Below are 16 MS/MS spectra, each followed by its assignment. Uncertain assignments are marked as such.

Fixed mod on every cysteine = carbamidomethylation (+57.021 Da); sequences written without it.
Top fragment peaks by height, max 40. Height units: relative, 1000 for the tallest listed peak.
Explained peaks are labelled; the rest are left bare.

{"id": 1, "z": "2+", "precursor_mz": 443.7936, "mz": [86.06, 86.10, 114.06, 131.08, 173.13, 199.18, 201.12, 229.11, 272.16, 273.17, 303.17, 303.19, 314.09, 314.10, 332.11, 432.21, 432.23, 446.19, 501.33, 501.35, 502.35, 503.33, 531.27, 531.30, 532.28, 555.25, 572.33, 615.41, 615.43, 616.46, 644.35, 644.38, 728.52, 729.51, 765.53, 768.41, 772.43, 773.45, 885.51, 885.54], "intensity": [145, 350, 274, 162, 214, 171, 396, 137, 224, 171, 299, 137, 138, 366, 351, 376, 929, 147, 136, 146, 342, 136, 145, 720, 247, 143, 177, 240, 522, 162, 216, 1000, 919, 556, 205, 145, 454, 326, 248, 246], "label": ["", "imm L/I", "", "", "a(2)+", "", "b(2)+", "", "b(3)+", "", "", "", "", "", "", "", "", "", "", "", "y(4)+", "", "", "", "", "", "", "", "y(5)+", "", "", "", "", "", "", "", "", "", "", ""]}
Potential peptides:
* LSALKARK [very low]

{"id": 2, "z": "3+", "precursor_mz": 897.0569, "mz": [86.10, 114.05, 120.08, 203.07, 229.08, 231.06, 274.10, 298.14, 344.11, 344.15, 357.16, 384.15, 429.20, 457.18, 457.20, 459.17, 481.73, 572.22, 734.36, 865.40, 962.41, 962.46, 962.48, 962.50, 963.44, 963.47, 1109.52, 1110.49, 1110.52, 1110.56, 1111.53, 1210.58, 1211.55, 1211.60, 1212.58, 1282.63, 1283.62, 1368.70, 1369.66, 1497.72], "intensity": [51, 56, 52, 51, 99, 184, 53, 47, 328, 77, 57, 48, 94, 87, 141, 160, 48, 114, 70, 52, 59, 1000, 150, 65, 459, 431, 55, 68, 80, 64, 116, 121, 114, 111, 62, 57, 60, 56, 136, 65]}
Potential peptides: none found

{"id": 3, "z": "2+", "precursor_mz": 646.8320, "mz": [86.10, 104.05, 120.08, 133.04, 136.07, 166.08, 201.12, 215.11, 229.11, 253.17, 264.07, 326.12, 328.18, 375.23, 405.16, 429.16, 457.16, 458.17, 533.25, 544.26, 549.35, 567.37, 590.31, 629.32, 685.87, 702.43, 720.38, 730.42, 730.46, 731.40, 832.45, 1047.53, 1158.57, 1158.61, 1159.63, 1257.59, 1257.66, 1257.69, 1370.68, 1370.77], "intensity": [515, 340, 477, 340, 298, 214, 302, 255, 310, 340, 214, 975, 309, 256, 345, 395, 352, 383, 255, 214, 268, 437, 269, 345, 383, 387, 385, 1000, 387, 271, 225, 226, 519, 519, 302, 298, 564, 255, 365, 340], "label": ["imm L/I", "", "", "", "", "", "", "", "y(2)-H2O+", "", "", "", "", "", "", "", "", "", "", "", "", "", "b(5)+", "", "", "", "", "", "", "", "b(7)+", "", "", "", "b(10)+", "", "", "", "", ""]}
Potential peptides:
* LTFEVELVDID [low]

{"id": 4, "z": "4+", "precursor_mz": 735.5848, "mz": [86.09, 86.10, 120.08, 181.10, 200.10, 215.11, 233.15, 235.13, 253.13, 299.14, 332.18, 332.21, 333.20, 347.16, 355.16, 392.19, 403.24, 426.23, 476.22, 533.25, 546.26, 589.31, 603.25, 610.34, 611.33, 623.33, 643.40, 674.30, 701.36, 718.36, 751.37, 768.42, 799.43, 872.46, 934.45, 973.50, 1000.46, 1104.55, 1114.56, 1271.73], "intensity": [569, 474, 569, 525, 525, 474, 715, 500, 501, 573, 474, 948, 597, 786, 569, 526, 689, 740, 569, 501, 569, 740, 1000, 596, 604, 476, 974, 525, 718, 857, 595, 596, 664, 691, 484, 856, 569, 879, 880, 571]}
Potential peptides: no confident match

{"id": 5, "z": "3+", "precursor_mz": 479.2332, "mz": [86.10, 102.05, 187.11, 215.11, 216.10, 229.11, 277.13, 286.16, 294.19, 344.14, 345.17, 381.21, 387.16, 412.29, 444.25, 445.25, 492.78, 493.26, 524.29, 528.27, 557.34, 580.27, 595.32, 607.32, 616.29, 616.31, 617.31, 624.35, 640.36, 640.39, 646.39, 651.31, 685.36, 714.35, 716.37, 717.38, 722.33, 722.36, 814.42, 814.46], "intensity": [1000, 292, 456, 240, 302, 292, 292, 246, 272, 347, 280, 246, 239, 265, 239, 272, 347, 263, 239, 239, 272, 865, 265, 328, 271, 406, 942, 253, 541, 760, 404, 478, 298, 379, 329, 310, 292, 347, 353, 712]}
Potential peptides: no peptide assigned

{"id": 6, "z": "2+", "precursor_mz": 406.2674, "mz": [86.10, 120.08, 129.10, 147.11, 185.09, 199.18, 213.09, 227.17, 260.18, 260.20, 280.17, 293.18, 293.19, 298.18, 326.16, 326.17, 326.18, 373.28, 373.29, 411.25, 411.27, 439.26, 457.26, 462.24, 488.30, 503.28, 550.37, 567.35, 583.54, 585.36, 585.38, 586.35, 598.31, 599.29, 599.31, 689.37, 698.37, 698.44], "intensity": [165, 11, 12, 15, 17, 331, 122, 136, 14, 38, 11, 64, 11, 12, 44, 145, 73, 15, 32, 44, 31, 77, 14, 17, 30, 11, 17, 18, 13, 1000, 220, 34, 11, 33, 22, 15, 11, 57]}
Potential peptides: unidentified

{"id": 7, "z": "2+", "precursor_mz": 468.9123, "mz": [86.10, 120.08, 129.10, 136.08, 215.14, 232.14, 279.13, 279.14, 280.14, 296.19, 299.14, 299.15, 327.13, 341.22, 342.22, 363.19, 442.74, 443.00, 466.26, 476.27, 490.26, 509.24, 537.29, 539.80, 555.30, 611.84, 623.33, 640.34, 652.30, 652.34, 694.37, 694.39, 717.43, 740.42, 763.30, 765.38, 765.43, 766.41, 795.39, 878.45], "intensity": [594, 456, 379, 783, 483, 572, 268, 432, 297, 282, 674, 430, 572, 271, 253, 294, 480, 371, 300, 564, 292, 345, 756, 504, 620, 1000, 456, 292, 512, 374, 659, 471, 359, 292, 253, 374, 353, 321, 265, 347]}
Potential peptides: no peptide assigned

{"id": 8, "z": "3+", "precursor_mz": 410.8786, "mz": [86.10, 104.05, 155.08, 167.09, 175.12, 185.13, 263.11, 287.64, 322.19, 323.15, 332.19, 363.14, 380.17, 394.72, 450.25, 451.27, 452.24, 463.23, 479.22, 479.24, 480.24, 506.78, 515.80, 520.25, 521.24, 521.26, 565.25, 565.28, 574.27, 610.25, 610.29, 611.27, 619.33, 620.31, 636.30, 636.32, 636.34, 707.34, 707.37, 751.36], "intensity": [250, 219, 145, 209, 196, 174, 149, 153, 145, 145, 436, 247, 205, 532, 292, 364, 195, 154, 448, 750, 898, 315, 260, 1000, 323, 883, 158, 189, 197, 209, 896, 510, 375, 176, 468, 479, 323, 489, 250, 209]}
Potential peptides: not identified

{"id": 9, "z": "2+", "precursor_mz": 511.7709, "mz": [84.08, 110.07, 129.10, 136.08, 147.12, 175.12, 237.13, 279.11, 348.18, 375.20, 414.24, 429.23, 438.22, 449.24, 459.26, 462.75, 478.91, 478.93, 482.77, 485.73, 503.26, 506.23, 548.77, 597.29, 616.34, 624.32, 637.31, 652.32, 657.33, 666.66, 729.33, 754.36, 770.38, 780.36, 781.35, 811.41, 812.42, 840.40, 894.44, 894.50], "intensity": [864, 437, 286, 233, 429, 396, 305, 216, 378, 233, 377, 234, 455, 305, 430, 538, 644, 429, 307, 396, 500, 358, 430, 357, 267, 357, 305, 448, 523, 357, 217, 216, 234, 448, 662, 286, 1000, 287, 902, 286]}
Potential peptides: unassigned

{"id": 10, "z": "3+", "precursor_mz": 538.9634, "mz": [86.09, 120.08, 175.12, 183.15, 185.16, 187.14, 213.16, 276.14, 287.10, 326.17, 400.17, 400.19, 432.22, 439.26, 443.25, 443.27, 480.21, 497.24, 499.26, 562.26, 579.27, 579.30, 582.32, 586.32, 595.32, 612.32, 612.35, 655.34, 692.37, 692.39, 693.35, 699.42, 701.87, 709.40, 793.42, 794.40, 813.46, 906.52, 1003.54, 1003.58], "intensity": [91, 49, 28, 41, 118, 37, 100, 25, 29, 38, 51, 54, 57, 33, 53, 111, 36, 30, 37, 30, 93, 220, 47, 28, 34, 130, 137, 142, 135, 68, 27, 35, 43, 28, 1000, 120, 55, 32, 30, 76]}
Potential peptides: unidentified

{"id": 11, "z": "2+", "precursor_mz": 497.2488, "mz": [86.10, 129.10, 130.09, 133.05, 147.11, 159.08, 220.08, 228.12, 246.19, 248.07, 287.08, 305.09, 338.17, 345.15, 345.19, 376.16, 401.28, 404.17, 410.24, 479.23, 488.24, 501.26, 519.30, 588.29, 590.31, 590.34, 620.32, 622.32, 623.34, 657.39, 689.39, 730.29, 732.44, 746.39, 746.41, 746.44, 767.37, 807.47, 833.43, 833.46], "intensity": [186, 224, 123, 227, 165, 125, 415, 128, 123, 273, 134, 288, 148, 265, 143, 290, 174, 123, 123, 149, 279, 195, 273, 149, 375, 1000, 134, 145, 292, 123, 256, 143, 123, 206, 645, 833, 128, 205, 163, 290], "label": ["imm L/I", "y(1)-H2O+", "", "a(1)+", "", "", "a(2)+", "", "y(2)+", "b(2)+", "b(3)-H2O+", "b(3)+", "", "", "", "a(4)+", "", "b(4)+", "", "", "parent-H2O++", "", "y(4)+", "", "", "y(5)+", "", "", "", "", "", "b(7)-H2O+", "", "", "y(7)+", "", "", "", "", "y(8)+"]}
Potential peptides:
* CSGVACLVK [high]

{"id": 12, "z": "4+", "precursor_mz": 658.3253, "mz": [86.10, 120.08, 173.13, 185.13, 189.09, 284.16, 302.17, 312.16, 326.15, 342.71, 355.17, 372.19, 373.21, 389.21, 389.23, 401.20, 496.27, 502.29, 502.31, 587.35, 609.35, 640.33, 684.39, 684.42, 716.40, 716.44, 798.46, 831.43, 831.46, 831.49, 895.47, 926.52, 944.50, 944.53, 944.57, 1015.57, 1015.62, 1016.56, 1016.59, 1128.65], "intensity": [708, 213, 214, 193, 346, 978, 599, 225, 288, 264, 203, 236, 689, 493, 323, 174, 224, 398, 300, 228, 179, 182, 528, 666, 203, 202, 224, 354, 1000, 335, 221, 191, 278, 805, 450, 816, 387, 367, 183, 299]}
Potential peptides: no reliable match

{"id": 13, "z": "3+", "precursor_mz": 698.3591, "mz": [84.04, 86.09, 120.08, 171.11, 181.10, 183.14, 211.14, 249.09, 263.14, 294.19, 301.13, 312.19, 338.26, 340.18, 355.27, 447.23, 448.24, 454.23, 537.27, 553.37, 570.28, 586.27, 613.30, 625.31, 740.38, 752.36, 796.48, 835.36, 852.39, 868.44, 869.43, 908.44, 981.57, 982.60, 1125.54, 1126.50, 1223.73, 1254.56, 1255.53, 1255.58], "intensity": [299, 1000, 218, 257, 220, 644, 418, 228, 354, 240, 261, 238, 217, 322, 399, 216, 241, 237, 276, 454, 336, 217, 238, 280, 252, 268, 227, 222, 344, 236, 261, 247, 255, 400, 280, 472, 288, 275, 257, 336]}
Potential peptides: unidentified

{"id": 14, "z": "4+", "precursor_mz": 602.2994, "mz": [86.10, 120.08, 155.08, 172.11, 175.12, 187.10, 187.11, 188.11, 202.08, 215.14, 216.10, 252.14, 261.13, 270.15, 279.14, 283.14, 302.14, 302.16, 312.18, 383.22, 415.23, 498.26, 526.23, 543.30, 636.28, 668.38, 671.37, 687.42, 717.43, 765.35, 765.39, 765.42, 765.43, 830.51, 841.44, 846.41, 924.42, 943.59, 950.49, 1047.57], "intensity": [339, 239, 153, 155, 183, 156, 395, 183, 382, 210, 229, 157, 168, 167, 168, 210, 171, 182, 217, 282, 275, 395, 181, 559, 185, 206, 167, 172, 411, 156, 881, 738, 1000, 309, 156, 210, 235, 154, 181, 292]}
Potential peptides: no confident match

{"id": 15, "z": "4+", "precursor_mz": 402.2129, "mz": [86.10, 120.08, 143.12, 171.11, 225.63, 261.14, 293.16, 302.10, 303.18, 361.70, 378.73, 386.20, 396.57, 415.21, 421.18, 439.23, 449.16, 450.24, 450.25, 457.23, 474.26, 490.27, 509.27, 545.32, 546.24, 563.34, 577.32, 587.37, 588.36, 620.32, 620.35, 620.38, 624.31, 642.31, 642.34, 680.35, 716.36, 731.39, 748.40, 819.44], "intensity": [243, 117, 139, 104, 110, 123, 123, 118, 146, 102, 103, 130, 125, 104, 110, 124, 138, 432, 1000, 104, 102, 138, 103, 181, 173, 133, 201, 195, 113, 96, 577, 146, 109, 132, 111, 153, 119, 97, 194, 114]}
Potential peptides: no confident match

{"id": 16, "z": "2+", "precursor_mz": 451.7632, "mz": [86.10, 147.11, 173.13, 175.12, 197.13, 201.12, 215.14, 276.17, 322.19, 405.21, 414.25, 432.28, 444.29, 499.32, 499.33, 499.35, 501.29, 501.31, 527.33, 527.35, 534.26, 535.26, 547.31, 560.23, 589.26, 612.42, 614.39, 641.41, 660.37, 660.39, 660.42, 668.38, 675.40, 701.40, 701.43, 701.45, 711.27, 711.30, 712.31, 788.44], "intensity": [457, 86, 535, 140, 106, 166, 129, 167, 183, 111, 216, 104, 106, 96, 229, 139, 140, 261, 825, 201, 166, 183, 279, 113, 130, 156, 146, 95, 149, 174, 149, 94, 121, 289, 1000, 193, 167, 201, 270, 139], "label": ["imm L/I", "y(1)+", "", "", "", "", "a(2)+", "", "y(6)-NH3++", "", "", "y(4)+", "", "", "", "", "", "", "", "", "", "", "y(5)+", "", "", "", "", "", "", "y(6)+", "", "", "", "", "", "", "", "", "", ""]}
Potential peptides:
* EILDTALK [moderate]

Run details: Sample: Homo sapiens. Shotgun proteome profiling of a human induced pluripotent stem cell line using a long monolithic silica C18 column without prefractionation. Replicate injections were measured to build a protein database; no experimental comparison is designed. Proteolysis was carried out with trypsin. The mass spectrometer was TripleTOF 5600.